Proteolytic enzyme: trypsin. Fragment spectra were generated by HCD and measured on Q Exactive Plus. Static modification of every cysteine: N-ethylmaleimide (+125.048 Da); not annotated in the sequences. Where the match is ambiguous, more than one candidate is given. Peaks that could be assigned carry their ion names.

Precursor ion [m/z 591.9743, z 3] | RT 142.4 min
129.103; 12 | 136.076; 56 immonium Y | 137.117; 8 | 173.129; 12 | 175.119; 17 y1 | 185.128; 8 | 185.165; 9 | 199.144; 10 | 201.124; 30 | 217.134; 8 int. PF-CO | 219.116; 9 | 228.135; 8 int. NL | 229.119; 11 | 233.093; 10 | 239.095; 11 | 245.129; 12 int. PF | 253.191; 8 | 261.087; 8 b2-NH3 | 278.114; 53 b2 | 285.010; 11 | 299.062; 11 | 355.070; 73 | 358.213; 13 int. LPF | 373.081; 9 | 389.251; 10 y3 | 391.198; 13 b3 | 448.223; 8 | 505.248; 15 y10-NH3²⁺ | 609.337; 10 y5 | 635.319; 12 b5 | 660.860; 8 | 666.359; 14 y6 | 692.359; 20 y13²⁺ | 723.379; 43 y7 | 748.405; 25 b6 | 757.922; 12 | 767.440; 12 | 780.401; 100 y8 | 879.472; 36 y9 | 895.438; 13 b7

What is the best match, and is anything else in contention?
YNLPFLM(ox)VGGGGYTIR
Probability: 0.99
Competing matches: none

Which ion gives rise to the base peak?
That's y8 at m/z 780.401, in other words the last 8 residues (GGGGYTIR), charge 1+.

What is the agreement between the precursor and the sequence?
The m/z should be 591.9713 in theory, so the error is +5.1 ppm.